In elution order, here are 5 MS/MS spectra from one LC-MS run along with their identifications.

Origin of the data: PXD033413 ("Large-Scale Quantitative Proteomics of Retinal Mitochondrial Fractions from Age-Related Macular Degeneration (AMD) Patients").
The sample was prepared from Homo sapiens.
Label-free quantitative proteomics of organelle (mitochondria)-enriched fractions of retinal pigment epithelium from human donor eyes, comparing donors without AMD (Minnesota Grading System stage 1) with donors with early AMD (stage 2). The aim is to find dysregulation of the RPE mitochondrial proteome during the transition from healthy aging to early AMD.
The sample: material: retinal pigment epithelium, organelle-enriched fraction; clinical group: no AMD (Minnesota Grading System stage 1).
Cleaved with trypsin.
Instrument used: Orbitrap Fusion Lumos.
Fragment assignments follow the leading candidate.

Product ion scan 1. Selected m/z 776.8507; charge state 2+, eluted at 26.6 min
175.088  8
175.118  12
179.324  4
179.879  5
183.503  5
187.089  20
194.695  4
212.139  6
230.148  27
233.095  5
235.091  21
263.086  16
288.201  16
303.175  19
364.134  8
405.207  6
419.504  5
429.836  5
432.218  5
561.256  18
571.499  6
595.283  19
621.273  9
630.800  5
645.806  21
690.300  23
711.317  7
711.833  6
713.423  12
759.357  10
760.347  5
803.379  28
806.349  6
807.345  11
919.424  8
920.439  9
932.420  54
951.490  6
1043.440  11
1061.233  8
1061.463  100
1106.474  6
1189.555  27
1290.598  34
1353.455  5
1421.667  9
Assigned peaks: 175.118 y1, 303.175 y2, 432.218 y3, 561.256 y4, 690.300 y5, 803.379 y6, 932.420 y7, 1061.463 y8, 1189.555 y9, 595.283 y9^2+, 1290.598 y10, 645.806 y10^2+, 1421.667 y11, 711.317 y11^2+, 263.086 b2, 364.134 b3, 621.273 b5, 1043.440 y8-H2O, 235.091 a2, 212.139 int(TK-H2O), 230.148 int(TK), 233.095 int(MT)
ID: MMTKEELEEEQR
P(correct): 99%
Other contenders: -

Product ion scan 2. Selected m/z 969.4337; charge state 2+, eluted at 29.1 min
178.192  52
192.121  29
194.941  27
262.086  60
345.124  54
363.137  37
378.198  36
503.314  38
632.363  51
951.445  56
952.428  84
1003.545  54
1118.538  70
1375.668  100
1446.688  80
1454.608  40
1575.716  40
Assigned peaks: 503.314 y4, 632.363 y5, 1003.545 y8, 1118.538 y9, 1375.668 y11, 1446.688 y12, 1575.716 y13, 262.086 b2, 363.137 b3, 345.124 b3-H2O
ID: C[Carbamidomethyl]TTEAEQDIEEEKVEK
P(correct): 99%
Other contenders: -

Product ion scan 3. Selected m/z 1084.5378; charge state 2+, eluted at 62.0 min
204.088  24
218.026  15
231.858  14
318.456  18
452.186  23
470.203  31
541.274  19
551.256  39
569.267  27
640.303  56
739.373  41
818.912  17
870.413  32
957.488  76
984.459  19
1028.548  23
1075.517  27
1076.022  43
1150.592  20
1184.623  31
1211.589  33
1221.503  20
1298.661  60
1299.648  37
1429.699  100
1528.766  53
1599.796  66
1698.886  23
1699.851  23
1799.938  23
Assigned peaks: 957.488 y10, 1028.548 y11, 1184.623 y13, 1298.661 y14, 1429.699 y15, 1528.766 y16, 1599.796 y17, 1698.886 y18, 1799.938 y19, 470.203 b5, 569.267 b6, 640.303 b7, 739.373 b8, 870.413 b9, 984.459 b10, 1211.589 b13, 452.186 b5-H2O, 551.256 b6-H2O, 541.274 a6, 1075.517 parent-H2O^2+, 1076.022 parent-NH3^2+
ID: SGSHTVAVMNVGAPAAGMNAAVR
P(correct): 90%
Other contenders: -

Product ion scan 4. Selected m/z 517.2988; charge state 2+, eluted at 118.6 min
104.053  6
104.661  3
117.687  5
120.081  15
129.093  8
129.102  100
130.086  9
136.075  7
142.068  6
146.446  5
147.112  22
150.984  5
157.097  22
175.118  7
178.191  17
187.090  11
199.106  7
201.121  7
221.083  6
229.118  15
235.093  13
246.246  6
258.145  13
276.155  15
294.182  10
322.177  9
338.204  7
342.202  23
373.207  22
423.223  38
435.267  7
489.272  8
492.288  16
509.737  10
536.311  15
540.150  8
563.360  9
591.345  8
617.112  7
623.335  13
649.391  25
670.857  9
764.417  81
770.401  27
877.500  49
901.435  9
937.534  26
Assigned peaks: 147.112 y1, 276.155 y2, 423.223 y3, 536.311 y4, 649.391 y5, 764.417 y6, 877.500 y7, 157.097 b2, 130.086 y1-NH3, 258.145 y2-H2O, 129.102 a2, 201.121 int(ID-CO), 229.118 int(ID), 342.202 int(IDL), 489.272 int(DLIF), 120.081 immonium F
ID: GVIDLIFEK
P(correct): 99%
Other contenders: -

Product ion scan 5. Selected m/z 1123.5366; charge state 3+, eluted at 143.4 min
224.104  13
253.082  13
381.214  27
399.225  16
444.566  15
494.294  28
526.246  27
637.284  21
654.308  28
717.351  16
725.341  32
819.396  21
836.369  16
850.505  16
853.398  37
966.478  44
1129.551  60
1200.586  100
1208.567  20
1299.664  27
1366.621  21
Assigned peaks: 526.246 y4, 654.308 y5, 725.341 y6, 853.398 y7, 966.478 y8, 1129.551 y9, 1200.586 y10, 1299.664 y11, 399.225 b4, 819.396 b7, 1208.567 b10, 1366.621 b12, 637.284 y5-NH3, 836.369 y7-NH3, 381.214 b4-H2O, 494.294 b5-H2O
ID: SPLTIC[Carbamidomethyl]FPEYTGPSAFTEAVAYIQAQYESK
P(correct): 90%
Other contenders: -